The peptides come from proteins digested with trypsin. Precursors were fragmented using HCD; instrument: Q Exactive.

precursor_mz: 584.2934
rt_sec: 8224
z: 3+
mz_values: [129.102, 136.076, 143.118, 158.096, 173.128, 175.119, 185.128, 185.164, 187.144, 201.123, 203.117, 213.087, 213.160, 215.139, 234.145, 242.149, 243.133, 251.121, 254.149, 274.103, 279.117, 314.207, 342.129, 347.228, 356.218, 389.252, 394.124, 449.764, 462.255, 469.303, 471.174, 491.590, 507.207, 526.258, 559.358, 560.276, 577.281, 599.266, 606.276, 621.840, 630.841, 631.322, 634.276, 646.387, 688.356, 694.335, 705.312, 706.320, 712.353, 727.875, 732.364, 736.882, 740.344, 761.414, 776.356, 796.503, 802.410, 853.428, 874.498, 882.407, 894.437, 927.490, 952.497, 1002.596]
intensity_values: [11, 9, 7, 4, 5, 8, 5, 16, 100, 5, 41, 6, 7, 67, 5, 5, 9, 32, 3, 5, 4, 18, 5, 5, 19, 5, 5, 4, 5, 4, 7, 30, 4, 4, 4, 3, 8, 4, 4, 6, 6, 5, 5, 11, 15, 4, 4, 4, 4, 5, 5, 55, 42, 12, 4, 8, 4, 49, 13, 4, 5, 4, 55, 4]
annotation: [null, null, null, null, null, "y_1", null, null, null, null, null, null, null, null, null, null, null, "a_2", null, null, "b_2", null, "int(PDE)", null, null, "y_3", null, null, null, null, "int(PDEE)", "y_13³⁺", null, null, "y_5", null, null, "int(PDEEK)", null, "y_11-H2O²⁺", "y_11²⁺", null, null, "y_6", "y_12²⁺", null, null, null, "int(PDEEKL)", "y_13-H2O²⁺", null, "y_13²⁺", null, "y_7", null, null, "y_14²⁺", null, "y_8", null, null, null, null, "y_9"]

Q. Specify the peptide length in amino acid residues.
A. 15 residues.

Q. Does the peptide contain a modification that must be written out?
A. No, nothing to report.

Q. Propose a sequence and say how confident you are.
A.
#1 FMPDEEKLDSGLITR (confidence 99%)